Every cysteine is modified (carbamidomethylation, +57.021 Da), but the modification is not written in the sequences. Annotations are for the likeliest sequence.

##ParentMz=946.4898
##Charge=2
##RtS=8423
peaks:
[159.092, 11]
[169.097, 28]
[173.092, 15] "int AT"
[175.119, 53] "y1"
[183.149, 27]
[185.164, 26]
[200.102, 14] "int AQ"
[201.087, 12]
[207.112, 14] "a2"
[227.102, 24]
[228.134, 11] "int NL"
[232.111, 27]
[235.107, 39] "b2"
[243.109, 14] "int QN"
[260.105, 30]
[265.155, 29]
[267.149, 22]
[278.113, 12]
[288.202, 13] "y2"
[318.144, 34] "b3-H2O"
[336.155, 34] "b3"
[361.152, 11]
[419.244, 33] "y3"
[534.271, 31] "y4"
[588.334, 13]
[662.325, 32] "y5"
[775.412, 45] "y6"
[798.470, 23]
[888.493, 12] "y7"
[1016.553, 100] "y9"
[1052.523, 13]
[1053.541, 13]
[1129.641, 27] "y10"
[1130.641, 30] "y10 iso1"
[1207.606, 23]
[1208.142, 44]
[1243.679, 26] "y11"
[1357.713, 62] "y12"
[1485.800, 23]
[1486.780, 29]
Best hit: YATAQNNLAGLLQDMLR
How sure: 0.99
Precursor error: +1.5 ppm
Intensity explained: 59%
Bond coverage: 13 of 16
Protein's organism: Ruegeria pomeroyi
Order not fixed by the main ion series: Y1-A2, A4-Q5, A9-G10

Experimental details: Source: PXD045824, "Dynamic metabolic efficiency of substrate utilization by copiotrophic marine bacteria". Species listed for the study: Alteromonas macleodii and Ruegeria pomeroyi DSS-3. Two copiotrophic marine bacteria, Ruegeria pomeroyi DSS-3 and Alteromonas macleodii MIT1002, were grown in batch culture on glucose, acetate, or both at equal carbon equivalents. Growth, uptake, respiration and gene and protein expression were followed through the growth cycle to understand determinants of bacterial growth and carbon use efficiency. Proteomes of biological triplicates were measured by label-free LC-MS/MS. Recorded for this sample: strain: DSS-3; material: cells; medium: acetate. The digest was prepared with trypsin. For these measurements the instrument was Orbitrap Fusion.